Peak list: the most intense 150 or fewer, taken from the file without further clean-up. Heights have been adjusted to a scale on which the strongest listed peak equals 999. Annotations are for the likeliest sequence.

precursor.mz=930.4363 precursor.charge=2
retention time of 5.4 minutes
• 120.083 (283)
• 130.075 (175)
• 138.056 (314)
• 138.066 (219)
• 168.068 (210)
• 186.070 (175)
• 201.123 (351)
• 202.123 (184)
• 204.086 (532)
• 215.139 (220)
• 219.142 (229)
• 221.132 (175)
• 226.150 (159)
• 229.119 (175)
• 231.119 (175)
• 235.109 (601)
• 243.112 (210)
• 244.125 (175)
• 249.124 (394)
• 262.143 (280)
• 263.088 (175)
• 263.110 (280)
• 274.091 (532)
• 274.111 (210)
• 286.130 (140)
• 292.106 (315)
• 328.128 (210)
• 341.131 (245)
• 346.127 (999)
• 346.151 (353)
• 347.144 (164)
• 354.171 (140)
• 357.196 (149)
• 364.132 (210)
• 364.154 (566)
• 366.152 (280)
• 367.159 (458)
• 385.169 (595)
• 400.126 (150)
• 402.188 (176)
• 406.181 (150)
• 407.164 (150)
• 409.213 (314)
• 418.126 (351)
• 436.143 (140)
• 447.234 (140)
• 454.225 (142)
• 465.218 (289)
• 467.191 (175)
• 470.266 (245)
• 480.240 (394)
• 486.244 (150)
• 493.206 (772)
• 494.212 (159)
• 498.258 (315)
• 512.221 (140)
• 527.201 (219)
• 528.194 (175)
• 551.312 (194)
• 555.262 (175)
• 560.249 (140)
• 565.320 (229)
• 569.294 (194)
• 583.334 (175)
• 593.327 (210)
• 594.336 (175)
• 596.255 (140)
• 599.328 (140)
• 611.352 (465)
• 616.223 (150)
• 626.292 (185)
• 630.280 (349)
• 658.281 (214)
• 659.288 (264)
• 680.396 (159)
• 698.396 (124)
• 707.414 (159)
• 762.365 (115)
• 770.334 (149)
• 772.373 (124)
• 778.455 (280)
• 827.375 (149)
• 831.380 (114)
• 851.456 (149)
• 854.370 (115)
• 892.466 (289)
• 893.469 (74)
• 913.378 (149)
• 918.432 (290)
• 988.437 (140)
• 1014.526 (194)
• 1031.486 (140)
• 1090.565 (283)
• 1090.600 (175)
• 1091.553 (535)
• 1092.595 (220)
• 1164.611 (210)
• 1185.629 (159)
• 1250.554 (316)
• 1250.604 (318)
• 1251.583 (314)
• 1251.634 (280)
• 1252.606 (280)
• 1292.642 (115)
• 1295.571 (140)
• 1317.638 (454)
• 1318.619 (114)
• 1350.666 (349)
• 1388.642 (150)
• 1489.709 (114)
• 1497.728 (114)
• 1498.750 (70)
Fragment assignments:
m/z 262.143: y2 +DK
m/z 409.213: y3 +F
m/z 480.240: y4 +A
m/z 593.327: y5 +I
m/z 892.466: y7 +E(cam)I
m/z 1090.565: y9 +PT
m/z 1250.604: y10 +C(cam)
m/z 364.154: b3 +DFT
m/z 244.125: y2-H2O
m/z 493.206: b4-H2O
m/z 235.109: a2
m/z 120.083: Imm-F
m/z 494.212: b4-H2O isotope
m/z 893.469: y7 isotope
Call: DFTFVC(cam)PTE(cam)IIAFDK
Confidence in the match: likely, 70%
Runners-up: another sequence or form (unlikely, 30%)

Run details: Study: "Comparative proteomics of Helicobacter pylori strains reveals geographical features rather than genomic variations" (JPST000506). Sample details: organism: Helicobacter pylori. Digestion of the proteins employed trypsin.